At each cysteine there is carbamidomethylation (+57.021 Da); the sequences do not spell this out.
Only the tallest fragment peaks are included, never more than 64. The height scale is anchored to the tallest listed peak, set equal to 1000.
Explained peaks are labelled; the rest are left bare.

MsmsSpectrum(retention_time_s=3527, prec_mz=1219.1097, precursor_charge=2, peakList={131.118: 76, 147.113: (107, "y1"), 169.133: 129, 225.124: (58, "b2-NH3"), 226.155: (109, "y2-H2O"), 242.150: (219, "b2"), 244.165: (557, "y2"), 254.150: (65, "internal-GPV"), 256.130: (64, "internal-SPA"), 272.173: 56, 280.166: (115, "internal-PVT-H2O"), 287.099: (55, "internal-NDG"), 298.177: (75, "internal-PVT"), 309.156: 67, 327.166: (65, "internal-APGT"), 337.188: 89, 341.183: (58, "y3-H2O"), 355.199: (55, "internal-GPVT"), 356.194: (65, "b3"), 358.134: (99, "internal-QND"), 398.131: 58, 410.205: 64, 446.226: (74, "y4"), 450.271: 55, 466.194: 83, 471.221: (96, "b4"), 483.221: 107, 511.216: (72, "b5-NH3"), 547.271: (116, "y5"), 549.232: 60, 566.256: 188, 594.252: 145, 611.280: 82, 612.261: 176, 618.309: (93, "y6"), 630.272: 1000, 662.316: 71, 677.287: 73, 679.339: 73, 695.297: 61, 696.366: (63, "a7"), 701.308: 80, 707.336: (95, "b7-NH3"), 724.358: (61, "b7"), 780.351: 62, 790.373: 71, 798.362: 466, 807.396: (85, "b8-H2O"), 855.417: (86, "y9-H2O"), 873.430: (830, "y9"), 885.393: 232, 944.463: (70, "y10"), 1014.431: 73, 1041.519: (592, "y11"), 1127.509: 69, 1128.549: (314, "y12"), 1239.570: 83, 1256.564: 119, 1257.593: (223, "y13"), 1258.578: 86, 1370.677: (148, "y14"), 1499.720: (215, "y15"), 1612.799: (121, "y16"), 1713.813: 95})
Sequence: IQNDGPVTIELESPAPGTATSDPK
Confidence in the match: near certain
Chemical formula: C104H169N27O40
Theoretical neutral mass: 2436.2020 Da
Explained intensity: 55%
Cleavages seen: 17 of 23
Organism: Homo sapiens
Observed mass: 2436.205 Da

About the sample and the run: In terms of species, the sample is from Homo sapiens. The sample: clinical group: histologically normal; time: adult; material: testis; extract: basic reversed-phase peptide fractionation; method: basic reversed-phase fractionation, LTQ Orbitrap Elite; fraction: 02. Ion dissociation was performed by HCD.